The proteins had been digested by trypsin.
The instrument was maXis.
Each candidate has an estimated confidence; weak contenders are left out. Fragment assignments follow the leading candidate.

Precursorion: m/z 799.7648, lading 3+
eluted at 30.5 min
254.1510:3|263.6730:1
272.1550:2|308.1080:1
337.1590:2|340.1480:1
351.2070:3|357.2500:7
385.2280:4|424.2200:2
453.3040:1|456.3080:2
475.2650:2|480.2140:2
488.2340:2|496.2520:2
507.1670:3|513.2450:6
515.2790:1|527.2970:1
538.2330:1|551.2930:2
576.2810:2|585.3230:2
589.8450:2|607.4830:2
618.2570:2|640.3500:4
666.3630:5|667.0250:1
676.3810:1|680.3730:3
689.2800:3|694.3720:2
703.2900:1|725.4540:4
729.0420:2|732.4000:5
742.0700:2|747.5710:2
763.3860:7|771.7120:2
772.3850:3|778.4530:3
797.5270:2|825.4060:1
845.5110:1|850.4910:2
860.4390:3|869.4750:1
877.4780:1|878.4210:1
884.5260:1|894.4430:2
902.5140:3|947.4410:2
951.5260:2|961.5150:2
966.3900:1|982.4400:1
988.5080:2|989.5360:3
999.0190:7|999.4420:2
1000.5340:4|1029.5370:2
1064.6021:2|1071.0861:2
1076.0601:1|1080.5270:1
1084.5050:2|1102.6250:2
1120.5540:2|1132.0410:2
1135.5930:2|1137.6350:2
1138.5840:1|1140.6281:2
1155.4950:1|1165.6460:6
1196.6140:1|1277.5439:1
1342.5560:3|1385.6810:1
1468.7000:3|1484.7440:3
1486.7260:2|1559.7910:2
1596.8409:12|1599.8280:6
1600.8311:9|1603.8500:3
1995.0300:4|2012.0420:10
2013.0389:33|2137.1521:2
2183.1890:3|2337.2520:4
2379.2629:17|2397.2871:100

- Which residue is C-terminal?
  It is lysine (K).

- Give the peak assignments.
  y4 = 513.2450 | y6 = 763.3860 | y13 = 1559.7910 | y15^2 = 894.4430 | y17 = 2013.0389 | y19 = 2183.1890 | b10 = 1064.6021 | b11 = 1165.6460 | b18^2 = 1000.5340 | b19 = 2137.1521 | y17-18 = 1995.0300 | b3-18 = 254.1510 | b16-18^2 = 877.4780 | prec = 2397.2871

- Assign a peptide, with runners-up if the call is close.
  LTGIPKDLPETLNELHLDHNK
Estimated confidence: very high, 99%

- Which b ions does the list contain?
  b10, b11, b18 and b19.

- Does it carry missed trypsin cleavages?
  1 missed, following K6.

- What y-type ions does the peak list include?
  y4, y6, y13, y15, y17 and y19.